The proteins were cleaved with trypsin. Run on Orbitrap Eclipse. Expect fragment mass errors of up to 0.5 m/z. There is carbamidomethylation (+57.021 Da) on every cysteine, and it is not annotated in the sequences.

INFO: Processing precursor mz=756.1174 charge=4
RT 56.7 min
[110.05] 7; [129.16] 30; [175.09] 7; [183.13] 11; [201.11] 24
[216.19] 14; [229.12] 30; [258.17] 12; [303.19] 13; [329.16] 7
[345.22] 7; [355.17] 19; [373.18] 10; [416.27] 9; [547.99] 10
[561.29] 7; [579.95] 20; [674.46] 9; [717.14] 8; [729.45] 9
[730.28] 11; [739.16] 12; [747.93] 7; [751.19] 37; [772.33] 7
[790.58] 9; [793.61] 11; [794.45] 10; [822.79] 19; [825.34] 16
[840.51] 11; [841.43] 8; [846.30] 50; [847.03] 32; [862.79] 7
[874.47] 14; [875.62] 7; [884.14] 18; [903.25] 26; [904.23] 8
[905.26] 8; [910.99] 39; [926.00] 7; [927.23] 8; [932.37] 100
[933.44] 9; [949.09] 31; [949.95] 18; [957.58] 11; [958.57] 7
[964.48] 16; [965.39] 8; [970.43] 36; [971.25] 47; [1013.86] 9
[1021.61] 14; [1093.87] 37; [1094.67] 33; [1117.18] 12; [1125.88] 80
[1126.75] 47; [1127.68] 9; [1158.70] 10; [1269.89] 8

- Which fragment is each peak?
  175.09 y1 +R | 303.19 y2 +Q | 561.29 y4 +EE | 674.46 y5 +L | 874.47 y7 +SI | 1021.61 y8 +M(+15.99) | 1158.70 y9 +H | 579.95 y9^2+ | 840.51 y14^2+ | 905.26 y15^2+ +E | 1125.88 y19^2+ | 793.61 y20^3+ +K | 822.79 y21^3+ +S | 846.30 y22^3+ +A | 884.14 y23^3+ +I | 903.25 y24^3+ +G | 970.43 y26^3+ +DS | 229.12 b2 +ID | 373.18 b4 +SG | 772.33 b8 | 355.17 b4-18 | 201.11 a2 | 345.22 a4 | 110.05 imm. H | 875.62 y7 iso1

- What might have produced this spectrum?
  IDSGIASKPQESETFSSVHM(+15.99)SILEEQR
How sure: firm

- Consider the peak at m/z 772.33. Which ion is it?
  Peak m/z 772.33 -> b8: the first 8 residues (IDSGIASK), charge 1+.

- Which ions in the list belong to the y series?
  y1, y2, y4, y5, y7, y8, y9, y14, y15, y19, y20, y21, y22, y23, y24 and y26.